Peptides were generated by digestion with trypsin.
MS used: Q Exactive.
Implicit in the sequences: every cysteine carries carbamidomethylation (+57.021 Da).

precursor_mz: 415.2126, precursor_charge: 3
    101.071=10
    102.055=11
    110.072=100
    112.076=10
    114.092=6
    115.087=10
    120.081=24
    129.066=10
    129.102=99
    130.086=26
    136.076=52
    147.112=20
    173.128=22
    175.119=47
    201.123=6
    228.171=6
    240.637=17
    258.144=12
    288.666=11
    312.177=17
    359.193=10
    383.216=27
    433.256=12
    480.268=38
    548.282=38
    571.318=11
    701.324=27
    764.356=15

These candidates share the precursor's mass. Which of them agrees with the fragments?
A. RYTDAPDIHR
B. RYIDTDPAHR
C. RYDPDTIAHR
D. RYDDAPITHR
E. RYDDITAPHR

Candidate B, RYIDTDPAHR. Matching b and y ions: 2 for A, 8 for B, 3 for C, 2 for D and 5 for E.

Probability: 0.99
Assignments: imm. H 110.072, imm. Y 136.076, y1 175.119, y4++ 240.637, y2 312.177, y3 383.216, b3 433.256, y4 480.268, b4 548.282, b6 764.356